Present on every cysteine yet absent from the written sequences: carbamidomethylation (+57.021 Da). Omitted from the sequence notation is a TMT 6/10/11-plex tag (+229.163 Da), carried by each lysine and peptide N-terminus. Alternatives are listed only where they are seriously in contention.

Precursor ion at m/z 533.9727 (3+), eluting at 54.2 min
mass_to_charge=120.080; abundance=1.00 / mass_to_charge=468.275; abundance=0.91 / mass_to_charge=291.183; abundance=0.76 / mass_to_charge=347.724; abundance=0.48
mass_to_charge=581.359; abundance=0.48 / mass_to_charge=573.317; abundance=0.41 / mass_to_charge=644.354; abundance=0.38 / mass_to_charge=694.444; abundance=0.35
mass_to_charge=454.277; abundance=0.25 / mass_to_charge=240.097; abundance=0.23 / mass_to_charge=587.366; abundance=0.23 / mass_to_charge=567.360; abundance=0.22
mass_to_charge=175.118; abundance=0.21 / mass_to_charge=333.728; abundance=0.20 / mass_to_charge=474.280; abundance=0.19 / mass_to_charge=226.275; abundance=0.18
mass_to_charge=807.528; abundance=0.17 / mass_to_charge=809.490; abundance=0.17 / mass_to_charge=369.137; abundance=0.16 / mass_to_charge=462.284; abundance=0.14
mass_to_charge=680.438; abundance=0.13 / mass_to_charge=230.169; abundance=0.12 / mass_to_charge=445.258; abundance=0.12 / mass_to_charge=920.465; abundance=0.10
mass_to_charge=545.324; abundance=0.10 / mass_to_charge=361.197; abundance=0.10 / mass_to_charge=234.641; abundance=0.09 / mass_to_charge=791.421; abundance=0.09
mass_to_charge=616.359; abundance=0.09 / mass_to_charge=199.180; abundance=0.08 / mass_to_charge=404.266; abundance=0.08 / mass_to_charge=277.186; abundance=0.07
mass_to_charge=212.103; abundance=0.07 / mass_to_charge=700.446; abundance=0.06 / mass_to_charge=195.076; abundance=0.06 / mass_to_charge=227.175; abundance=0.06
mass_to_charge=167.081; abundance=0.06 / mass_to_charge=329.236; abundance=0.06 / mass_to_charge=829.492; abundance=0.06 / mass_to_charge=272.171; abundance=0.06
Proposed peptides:
1. ASGQAFELILS[-18.0106]PR | strong, 85%
Molecular formula: C70[13C]4H119N18[15N]O20; Calculated monoisotopic mass: 1598.8983 Da; Matched intensity: 39%; Backbone bonds with an ion: 9 of 12; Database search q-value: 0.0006; Precursor neutral mass: 1598.896 Da; Order not shown by the fragments: A1-G3, L10-S11
Interpreted peaks:
m/z 175.118: y1
m/z 272.171: y2
m/z 454.277: y4
m/z 567.360: y5
m/z 680.438: y6
m/z 809.490: y7
m/z 445.258: b3
m/z 573.317: b4
m/z 644.354: b5
m/z 791.421: b6
m/z 920.465: b7
m/z 545.324: a4
m/z 616.359: a5
m/z 120.080: imm F
m/z 230.169: whole tag

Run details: Sample from Homo sapiens. Conditions of this sample: strain: SaOS-2; material: osteosarcoma cells; tmt mix: MST4 overexpression and empty vector control, three replicates each. Proteolysis was carried out with trypsin. Which instrument and fragmentation? Orbitrap Fusion and HCD.